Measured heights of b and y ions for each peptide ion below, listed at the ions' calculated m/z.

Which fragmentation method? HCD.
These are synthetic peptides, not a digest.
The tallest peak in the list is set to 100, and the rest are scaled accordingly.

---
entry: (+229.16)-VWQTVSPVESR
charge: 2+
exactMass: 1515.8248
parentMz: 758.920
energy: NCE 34
mass: [175.12, 262.15, 329.24, 391.19, 515.32, 587.31, 643.38, 674.35, 744.42, 773.42, 843.49, 874.46, 930.52, 1002.52, 1126.65, 1188.60, 1255.69]
y: [42, 80, 100, 3, 27, 18, 30, 19, 58, 17, 28, 30, 38, 23, 7, 77, 24]
annotation: ["y1", "y2", "b1", "y3", "b2", "y5", "b3", "y6", "b4", "y7", "b5", "y8", "b6", "y9", "b8", "y10", "b9"]

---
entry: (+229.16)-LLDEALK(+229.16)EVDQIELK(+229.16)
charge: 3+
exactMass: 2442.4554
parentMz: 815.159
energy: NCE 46
mass: [343.25, 376.28, 456.34, 489.36, 571.37, 618.40, 621.40, 685.92, 700.41, 731.49, 735.45, 771.45, 780.47, 792.97, 857.00, 859.55, 884.53, 913.54, 937.06, 974.57, 978.06, 1073.64, 1202.68, 1241.79, 1584.92]
y: [88, 74, 31, 52, 100, 33, 16, 20, 56, 14, 4, 50, 2, 38, 11, 14, 25, 1, 1, 8, 2, 5, 4, 2, 2]
annotation: ["b1", "y1", "b2", "y2", "b3", "y3", "b7^2", "b8^2", "b4", "y4", "b9^2", "b5", "y9^2", "b10^2", "b11^2", "y5", "b6", "b12^2", "y12^2", "y6", "b13^2", "y7", "y8", "b7", "b10"]

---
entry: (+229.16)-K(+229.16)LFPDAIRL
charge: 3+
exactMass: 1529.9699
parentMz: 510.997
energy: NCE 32
mass: [132.10, 288.20, 294.18, 294.22, 342.71, 350.76, 424.29, 472.32, 530.33, 565.85, 587.35, 587.43, 622.39, 684.40, 831.47, 944.56, 1130.70]
y: [3, 2, 1, 17, 4, 30, 73, 51, 100, 49, 3, 2, 17, 39, 9, 5, 1]
annotation: ["y1", "y2", "y5^2", "b1^2", "y6^2", "b2^2", "b3^2", "y4", "b5^2", "b6^2", "y5", "b1", "b7^2", "y6", "y7", "y8", "b6"]

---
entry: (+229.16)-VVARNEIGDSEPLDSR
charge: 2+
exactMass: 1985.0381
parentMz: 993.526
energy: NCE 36
mass: [175.12, 262.15, 329.24, 428.31, 499.34, 587.31, 592.34, 655.45, 700.37, 748.90, 803.39, 862.95, 898.53, 906.47, 1088.52, 1183.66, 1399.74, 1724.90]
y: [31, 100, 10, 8, 6, 39, 11, 7, 12, 11, 50, 5, 11, 6, 7, 56, 19, 24]
annotation: ["y1", "y2", "b1", "b2", "b3", "y5", "b9^2", "b4", "b11^2", "b12^2", "y7", "b14^2", "b6", "b15^2", "y10", "b9", "b11", "b14"]

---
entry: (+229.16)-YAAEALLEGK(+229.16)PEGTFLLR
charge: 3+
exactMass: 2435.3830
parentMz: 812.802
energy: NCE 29
mass: [175.12, 393.23, 664.35, 673.90, 706.42, 735.39, 752.94, 848.47, 887.03, 932.52, 1022.59, 1075.10, 1090.60, 1131.64]
y: [40, 20, 20, 60, 20, 40, 100, 40, 20, 60, 40, 20, 20, 40]
annotation: ["y1", "b1", "b4", "y10^2", "y6", "b5", "b10^2", "b6", "y14^2", "y8", "y17^2", "b16^2", "b8", "b17^2"]

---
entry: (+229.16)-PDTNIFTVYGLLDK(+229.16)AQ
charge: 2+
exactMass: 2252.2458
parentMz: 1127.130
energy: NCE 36
mass: [442.25, 543.30, 575.37, 657.34, 690.40, 742.42, 770.42, 803.48, 916.57, 917.49, 973.59, 1018.54, 1054.10, 1117.61, 1136.65, 1235.72, 1280.67, 1336.77, 1450.78, 1483.84, 1563.86, 1596.92, 1678.89, 1710.96]
y: [96, 21, 100, 74, 31, 31, 57, 18, 8, 37, 37, 59, 15, 23, 38, 11, 14, 14, 10, 17, 4, 3, 10, 4]
annotation: ["b2", "b3", "y3", "b4", "y4", "y11^2", "b5", "y5", "y6", "b6", "y7", "b7", "b15^2", "b8", "y8", "y9", "b9", "y10", "b11", "y11", "b12", "y12", "b13", "y13"]

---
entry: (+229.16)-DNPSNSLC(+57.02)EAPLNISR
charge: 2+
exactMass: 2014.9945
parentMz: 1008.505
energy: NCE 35
mass: [175.12, 262.15, 345.20, 459.24, 556.29, 643.32, 699.41, 757.37, 770.45, 844.40, 957.48, 1059.53, 1117.51, 1246.56, 1259.64, 1317.59, 1557.77, 1671.81]
y: [36, 11, 100, 64, 13, 14, 40, 26, 44, 18, 14, 23, 13, 31, 14, 27, 46, 26]
annotation: ["y1", "y2", "b1", "b2", "b3", "b4", "y6", "b5", "y7", "b6", "b7", "y9", "b8", "b9", "y11", "b10", "y14", "y15"]